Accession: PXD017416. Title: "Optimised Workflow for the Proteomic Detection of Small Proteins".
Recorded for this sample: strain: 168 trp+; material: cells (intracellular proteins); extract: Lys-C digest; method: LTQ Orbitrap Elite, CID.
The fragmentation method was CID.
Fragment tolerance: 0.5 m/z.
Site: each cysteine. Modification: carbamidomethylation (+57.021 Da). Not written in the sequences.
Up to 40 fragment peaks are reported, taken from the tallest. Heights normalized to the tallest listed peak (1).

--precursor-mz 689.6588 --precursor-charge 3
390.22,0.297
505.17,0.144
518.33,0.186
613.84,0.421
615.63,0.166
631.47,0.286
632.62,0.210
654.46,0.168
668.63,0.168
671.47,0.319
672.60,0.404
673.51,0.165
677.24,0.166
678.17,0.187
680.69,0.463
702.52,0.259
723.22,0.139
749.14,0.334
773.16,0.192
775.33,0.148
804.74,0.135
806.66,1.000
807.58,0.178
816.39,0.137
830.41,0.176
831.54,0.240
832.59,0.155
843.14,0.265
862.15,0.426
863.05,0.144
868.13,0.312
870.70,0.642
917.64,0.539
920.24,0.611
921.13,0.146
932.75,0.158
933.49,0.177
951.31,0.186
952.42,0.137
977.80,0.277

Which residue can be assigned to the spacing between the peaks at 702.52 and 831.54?
Between the peaks lies a gap of 129.02, matching glutamate (E), for which the residue mass is 129.04.

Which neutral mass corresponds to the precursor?
By the relation M = (m/z − 1.00728) × 3, M is 2065.955 Da.

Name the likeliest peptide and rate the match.
- EYDDSIDLGDIEALQGVSK, high

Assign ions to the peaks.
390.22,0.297 y4 or b3-H2O
505.17,0.144 b4-H2O or b9²⁺
518.33,0.186 y5
613.84,0.421 none
615.63,0.166 y12²⁺
631.47,0.286 y6
632.62,0.210 none
654.46,0.168 none
668.63,0.168 none
671.47,0.319 none
672.60,0.404 none
673.51,0.165 none
677.24,0.166 none
678.17,0.187 none
680.69,0.463 none
702.52,0.259 y7
723.22,0.139 b6
749.14,0.334 none
773.16,0.192 y15²⁺
775.33,0.148 b14²⁺
804.74,0.135 none
806.66,1.000 none
807.58,0.178 none
816.39,0.137 none
830.41,0.176 y16²⁺ or b15-H2O²⁺
831.54,0.240 y8
832.59,0.155 y8 isotope
843.14,0.265 none
862.15,0.426 none
863.05,0.144 none
868.13,0.312 b16²⁺
870.70,0.642 none
917.64,0.539 b17²⁺
920.24,0.611 none
921.13,0.146 none
932.75,0.158 none
933.49,0.177 b8-H2O
951.31,0.186 none
952.42,0.137 none
977.80,0.277 none